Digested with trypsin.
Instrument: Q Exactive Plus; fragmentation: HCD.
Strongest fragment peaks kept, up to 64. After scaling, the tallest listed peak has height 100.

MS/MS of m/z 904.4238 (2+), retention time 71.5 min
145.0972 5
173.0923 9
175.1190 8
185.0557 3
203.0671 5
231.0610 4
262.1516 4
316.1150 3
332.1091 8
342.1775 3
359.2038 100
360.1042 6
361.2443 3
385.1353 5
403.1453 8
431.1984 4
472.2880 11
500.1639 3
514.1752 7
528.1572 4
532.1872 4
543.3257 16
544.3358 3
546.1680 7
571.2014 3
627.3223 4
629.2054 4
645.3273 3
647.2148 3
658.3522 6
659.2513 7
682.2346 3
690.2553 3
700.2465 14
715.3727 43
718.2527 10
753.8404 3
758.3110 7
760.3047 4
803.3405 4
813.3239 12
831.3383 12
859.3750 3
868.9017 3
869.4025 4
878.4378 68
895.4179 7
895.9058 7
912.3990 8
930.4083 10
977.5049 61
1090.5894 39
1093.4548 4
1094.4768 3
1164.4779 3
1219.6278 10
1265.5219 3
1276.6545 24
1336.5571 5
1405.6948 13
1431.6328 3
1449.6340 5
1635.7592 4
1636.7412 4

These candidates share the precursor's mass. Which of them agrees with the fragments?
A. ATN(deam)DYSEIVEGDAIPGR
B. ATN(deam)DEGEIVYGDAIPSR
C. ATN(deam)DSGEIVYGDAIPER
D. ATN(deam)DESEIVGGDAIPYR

Selected: B, ATN(deam)DEGEIVYGDAIPSR.

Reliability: very strong
Ions assigned:
- 145.0972: a2
- 173.0923: b2
- 175.1190: y1
- 203.0671: N(deam)D-28 internal
- 231.0610: N(deam)D internal
- 262.1516: y2
- 316.1150: EGE internal
- 332.1091: TN(deam)D internal
- 342.1775: y3-17
- 359.2038: y3
- 360.1042: N(deam)DE internal
- 385.1353: b4-18
- 403.1453: b4
- 472.2880: y4
- 514.1752: b5-18
- 532.1872: b5
- 543.3257: y5
- 571.2014: b6-18
- 658.3522: y6
- 690.2553: a7
- 700.2465: b7-18
- 715.3727: y7
- 718.2527: b7
- 803.3405: a8
- 813.3239: b8-18
- 831.3383: b8
- 868.9017: y16^2
- 869.4025: y16^2 13C
- 878.4378: y8
- 895.4179: parent-18^2
- 895.9058: parent-17^2
- 912.3990: b9-18
- 930.4083: b9
- 977.5049: y9
- 1090.5894: y10
- 1219.6278: y11
- 1265.5219: b12
- 1276.6545: y12
- 1336.5571: b13
- 1405.6948: y13
- 1431.6328: b14-18
- 1449.6340: b14
- 1635.7592: y15